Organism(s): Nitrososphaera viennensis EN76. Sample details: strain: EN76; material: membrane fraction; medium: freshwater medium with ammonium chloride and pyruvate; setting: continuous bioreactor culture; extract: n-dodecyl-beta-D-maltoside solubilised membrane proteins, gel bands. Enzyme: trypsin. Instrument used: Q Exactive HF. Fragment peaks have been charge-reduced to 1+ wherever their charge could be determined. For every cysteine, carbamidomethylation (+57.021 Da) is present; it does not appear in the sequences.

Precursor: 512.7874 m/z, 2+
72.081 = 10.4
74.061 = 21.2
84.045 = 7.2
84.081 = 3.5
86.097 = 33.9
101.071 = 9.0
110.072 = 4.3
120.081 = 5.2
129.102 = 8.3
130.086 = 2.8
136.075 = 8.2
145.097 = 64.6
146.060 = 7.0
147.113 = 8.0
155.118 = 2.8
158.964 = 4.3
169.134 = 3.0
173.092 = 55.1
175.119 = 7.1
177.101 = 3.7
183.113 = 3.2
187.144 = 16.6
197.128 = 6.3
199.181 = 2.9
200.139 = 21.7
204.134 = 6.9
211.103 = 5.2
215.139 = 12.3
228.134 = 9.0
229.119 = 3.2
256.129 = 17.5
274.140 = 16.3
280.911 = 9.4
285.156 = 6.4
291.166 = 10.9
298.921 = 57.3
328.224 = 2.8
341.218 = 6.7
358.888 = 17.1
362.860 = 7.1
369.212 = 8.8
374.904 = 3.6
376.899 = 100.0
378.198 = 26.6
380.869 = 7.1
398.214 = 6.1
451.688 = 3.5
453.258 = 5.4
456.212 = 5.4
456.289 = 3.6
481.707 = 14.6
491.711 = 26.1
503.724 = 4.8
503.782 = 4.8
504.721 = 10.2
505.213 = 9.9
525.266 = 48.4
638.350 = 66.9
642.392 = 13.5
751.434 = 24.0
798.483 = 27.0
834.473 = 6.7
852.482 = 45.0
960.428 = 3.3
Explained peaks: 147.113: y1, 204.134: y2, 291.166: y3, 378.198: y4, 525.266: y5, 638.350: y6, 751.434: y7, 852.482: y8, 173.092: b2, 274.140: b3, 129.102: y1-H2O, 130.086: y1-NH3, 834.473: y8-H2O, 453.258: y9-H2O++, 256.129: b3-H2O, 369.212: b4-H2O, 74.061: a1, 145.097: a2, 503.782: precursor-H2O++, 187.144: int. TL-CO, 197.128: int. TL-H2O, 215.139: int. TL, 328.224: int. TLI, 84.081: imm(K-NH3), 86.097: imm(L/I), 120.081: imm(F)
What it could be:
- TATLIFSSGK (0.99)
Modified residues: none; Elemental formula: C46H77N11O15; Mass error: +0.2 ppm; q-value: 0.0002; Taxon: Nitrososphaera viennensis